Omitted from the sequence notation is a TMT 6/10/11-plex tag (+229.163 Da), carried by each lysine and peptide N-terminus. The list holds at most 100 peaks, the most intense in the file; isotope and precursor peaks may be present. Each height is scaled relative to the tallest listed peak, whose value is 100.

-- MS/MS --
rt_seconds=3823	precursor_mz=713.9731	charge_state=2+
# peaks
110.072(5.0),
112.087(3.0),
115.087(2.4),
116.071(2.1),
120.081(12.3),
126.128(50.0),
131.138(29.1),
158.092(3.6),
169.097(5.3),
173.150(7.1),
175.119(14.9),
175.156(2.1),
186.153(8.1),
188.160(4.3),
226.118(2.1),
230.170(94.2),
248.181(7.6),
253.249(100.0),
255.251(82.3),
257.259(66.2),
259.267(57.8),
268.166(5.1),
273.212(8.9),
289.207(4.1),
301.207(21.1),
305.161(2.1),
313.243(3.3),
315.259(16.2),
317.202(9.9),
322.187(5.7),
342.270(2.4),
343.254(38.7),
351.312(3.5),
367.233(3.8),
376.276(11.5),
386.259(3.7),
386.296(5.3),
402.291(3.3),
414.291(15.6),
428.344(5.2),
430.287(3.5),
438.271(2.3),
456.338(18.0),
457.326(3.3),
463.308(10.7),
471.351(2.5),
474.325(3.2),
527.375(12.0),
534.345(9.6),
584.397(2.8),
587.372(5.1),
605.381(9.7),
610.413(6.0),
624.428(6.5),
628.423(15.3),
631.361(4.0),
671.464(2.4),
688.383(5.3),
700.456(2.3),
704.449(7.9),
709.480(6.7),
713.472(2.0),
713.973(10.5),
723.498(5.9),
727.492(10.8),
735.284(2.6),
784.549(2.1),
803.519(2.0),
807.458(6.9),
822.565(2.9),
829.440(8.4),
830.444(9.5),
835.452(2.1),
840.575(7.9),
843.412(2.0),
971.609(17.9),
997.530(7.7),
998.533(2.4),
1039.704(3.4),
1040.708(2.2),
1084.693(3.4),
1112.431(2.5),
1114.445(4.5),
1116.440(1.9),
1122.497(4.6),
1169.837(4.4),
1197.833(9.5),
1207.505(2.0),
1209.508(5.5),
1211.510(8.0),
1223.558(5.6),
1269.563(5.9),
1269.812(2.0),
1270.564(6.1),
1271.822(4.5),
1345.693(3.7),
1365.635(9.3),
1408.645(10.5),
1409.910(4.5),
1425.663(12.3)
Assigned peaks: 126.128 -> tag reporter | 131.138 -> tag reporter | 230.170 -> cleaved tag | 315.259 -> a1 | 343.254 -> b1 | 376.276 -> y1 | 428.344 -> a2 | 456.338 -> b2 | 463.308 -> y2 | 534.345 -> y3 | 587.372 -> y4-H2O | 605.381 -> y4 | 624.428 -> b4 | 704.449 -> y5 | 713.973 -> precursor++ | 723.498 -> b5 | 803.519 -> y6 | 822.565 -> b6 | 971.609 -> y8 | 1084.693 -> y9
Proposed sequence: LLPAVVAASK (firm, 98%)
Mods: only the fixed ones; Molecular formula: C61[13C]8H121N13[15N]2O16; Calculated mass: 1425.9325 Da; Precursor error: -0.6 ppm; Intensity explained: 33%; Bonds covered: 8 of 9; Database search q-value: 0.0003; Taxon: Pisum sativum; Measured neutral mass: 1425.932 Da; Order taken from the database: P3-A4

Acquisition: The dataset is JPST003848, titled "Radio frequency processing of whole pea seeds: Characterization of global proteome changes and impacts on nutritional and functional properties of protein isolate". Taxon: Lathyrus oleraceus subsp. oleraceus. Conditions of this sample: material: seed protein isolate. The enzyme used for digestion was trypsin. Note that the instrument was Q Exactive.